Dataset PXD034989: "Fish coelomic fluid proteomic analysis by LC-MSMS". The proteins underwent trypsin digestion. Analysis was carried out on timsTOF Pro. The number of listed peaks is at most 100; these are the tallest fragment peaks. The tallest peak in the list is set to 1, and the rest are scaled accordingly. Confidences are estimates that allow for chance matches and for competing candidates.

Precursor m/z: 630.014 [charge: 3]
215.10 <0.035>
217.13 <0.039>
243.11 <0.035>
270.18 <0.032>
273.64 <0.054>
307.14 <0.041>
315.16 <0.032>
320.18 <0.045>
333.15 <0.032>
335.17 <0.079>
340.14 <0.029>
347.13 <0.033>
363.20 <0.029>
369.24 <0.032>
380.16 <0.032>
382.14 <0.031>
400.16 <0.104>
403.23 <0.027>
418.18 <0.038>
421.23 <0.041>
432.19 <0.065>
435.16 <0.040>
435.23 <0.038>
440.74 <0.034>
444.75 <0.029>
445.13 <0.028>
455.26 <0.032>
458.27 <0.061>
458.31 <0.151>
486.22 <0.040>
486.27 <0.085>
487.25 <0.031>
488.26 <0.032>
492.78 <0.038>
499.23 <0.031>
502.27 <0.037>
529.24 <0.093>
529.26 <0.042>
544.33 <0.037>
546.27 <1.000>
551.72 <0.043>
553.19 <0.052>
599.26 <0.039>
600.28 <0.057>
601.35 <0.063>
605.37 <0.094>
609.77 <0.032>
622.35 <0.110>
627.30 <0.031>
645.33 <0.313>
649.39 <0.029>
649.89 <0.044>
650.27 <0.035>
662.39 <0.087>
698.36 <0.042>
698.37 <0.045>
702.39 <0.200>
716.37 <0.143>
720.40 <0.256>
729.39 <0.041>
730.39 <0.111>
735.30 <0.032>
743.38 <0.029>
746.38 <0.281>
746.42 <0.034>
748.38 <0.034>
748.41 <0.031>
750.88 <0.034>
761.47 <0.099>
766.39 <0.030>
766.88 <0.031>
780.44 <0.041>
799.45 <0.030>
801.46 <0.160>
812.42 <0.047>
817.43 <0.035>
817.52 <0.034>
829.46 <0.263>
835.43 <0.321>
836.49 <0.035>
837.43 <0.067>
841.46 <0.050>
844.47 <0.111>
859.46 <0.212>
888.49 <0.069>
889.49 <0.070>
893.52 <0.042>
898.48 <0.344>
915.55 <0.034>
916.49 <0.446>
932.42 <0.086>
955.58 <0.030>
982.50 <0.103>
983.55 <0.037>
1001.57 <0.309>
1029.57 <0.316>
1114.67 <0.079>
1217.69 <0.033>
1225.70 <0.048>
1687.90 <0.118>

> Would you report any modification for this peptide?
Nope.

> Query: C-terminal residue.
K, lysine.

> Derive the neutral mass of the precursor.
1887.020 Da, where the mass equals 3 times (m/z − 1.00728).

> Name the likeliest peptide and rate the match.
SIERPFVSLLTVPNGMK (very high, 99%)

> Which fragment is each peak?
y5^2 273.64
y3 335.17
int(PNGM) 400.16
y8-18^2 421.23
y4-17 432.19
a4 458.27
b4 486.27
y5-17 529.24
y5 546.27
b11^2 622.35
y6 645.33
a6 702.39
b13^2 720.40
b6 730.39
y7 746.38
a7 801.46
b7-17 812.42
b7 829.46
y8-18 841.46
y15^2 844.47
y8 859.46
a8 888.49
a8 isotope 889.49
b8-18 898.48
b8 916.49
a9 1001.57
b9 1029.57
b11-18 1225.70
y15 1687.90

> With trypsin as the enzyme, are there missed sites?
No.

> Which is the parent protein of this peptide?
Vitelline membrane outer layer protein 1-like (LOC113064479, A0A6P6M3A2, Carassius auratus), residues 31 to 47 (other genes whose proteins hold it: 1).

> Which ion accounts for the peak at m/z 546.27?
m/z 546.27 = y5; the last 5 residues (PNGMK), charge 1+.

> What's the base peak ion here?
At m/z 546.27: y5, corresponding to the last 5 residues (PNGMK), charge 1+.